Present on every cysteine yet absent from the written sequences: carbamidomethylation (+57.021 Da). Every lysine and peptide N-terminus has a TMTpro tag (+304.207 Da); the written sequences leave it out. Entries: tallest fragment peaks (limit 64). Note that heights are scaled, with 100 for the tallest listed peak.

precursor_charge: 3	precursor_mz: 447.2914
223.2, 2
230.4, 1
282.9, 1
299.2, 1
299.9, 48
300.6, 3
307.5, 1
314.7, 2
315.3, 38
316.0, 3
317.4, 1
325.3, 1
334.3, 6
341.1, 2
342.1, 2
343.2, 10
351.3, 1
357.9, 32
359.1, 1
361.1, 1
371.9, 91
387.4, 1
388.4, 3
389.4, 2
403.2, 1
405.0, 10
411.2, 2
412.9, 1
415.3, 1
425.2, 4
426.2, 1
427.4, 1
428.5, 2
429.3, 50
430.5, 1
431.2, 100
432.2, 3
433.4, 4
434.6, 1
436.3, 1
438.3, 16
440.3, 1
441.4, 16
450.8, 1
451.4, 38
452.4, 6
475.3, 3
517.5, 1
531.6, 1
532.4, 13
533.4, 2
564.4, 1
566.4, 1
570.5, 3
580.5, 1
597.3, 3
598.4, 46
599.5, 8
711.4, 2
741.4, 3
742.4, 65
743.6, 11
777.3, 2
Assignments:
y_1 +K: 451.4
y_2 +F: 598.4
y_2++: 299.9
y_3 +L: 711.4
y_4++ +P: 405.0
b_2 +GL: 475.3
b_3 +G: 532.4
b_4++ +P: 315.3
b_5 +L: 742.4
b_5++: 371.9
a_1: 334.3
parent-H2O+++: 441.4
y_1 13C: 452.4
b_3 13C: 533.4
y_2 13C: 599.5
b_5 13C: 743.6
Interpretation: GLGPLFK (prob. 95%)
Elemental formula: C52[13C]14H108N10[15N]4O14
Calculated monoisotopic mass: 1338.8521 Da
Error: +0.2 ppm
Cleavages seen: 5 of 6
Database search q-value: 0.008
Protein's organism: Homo sapiens
Neutral mass: 1338.852 Da

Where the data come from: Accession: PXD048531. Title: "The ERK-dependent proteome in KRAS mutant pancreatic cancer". The specimen is from Homo sapiens. Sample conditions: material: cultured cells; health: pancreatic ductal adenocarcinoma (KRAS mutant); extract: total peptides (global proteome); multiplexed conditions: SCH772984 1 uM vs vehicle (DMSO), 1 h and 24 h; fraction: 8. Protease for the digest: trypsin. Acquisition: CID on Orbitrap Fusion Lumos. MS2 resolution: low (0.5 m/z tolerance).